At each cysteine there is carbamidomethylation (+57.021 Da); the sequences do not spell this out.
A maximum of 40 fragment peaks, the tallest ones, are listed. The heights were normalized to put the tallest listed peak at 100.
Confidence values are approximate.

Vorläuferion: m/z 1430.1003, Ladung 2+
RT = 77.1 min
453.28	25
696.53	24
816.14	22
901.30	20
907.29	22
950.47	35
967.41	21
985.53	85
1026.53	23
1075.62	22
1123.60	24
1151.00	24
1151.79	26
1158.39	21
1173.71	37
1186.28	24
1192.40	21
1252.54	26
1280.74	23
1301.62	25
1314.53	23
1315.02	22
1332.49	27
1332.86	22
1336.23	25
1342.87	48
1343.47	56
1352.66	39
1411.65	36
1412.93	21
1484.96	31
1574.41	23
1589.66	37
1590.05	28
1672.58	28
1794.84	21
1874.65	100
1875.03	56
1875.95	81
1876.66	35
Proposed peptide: ACPACPSLQPTSCPPCPACTLECPK
P(correct): 0.90
Mods: only the fixed ones
Chemical formula: C116H187N33O39S6
Monoisotopic mass: 2858.1988 Da
Intensity explained: 29%
Backbone bonds with an ion: 7 of 24
Protein match: Inorganic diphosphatase (AB1Y20_015178, A0AB34JZM8)
Species: Prymnesium parvum
Residues whose order the peaks leave open: A1-C2, P3-C5, P6-Q9, P10-S12, C13-P14, P15-C16, P17-A18, C19-K25
Peak labels:
453.28	25 "?"
696.53	24 "?"
816.14	22 "?"
901.30	20 "?"
907.29	22 "y7"
950.47	35 "?"
967.41	21 "b9-H2O"
985.53	85 "b9"
1026.53	23 "?"
1075.62	22 "y9"
1123.60	24 "?"
1151.00	24 "y20++"
1151.79	26 "?"
1158.39	21 "?"
1173.71	37 "?"
1186.28	24 "?"
1192.40	21 "?"
1252.54	26 "b12-H2O"
1280.74	23 "?"
1301.62	25 "?"
1314.53	23 "?"
1315.02	22 "y23++"
1332.49	27 "y11"
1332.86	22 "?"
1336.23	25 "?"
1342.87	48 "?"
1343.47	56 "?"
1352.66	39 "?"
1411.65	36 "?"
1412.93	21 "?"
1484.96	31 "?"
1574.41	23 "?"
1589.66	37 "y13"
1590.05	28 "?"
1672.58	28 "?"
1794.84	21 "?"
1874.65	100 "y16"
1875.03	56 "?"
1875.95	81 "?"
1876.66	35 "?"

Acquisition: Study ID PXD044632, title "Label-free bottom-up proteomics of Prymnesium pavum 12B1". Species sampled: Prymnesium parvum. Sample details: strain: 12B1; material: lyophilized cell pellet; extract: tryptic peptides (urea/SDS lysate). Enzymatic digestion was performed using trypsin. How were the spectra acquired? On Orbitrap Fusion, using CID. MS2 resolution: low (0.5 m/z tolerance).